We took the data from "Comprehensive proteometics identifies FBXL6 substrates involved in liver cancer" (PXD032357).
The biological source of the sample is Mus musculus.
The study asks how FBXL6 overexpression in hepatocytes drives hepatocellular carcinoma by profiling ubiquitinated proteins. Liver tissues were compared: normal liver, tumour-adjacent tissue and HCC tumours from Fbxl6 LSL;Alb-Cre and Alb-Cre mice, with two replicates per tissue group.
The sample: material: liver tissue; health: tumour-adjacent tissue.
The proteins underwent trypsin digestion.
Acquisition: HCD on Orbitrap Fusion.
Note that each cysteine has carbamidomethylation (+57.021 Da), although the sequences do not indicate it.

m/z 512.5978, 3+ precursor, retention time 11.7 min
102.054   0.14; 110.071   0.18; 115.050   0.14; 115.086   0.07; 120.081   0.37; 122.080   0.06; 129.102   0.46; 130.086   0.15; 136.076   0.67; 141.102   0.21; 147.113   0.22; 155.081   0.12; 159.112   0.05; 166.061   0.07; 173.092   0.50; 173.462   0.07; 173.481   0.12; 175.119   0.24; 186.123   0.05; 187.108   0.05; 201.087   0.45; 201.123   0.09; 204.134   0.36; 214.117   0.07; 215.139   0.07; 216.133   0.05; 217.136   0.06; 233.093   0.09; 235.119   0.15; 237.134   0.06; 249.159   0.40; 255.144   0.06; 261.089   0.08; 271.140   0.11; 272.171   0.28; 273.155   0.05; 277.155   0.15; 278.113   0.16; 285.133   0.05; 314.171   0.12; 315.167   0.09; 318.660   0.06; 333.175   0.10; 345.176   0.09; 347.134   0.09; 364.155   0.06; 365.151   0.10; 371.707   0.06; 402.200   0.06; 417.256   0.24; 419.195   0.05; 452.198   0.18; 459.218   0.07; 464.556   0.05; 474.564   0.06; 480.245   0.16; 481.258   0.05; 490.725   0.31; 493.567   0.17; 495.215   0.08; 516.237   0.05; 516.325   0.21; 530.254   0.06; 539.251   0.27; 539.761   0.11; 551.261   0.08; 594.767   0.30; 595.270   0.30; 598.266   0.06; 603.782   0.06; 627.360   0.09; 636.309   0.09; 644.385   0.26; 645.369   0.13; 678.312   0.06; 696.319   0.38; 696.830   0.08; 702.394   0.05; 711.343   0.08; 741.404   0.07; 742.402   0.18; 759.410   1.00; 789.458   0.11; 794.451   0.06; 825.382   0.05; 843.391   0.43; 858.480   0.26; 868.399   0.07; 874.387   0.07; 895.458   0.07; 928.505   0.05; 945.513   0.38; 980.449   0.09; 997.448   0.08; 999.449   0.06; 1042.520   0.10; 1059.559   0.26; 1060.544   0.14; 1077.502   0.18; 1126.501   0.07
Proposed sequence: AEIYNSVDQVK[GG]R
Posterior probability: 0.99
Mods: a diglycine remnant of ubiquitin on K11
Molecular formula: C65H106N20O23
Calculated monoisotopic mass: 1534.7740 Da
Intensity explained: 33%
Protein match: 17-beta-hydroxysteroid dehydrogenase 13 (Hsd17b13, Q8VCR2)
Observed mass: 1534.772 Da
Peak assignments:
  175.119 y1
  417.256 y2
  516.325 y3
  644.385 y4
  759.410 y5
  858.480 y6
  945.513 y7
  1059.559 y8
  201.087 b2
  314.171 b3
  678.312 b6
  627.360 y4-NH3
  741.404 y5-H2O
  1042.520 y8-NH3
  874.387 b8-H2O
  173.092 a2
  102.054 imm(E)
  136.076 imm(Y)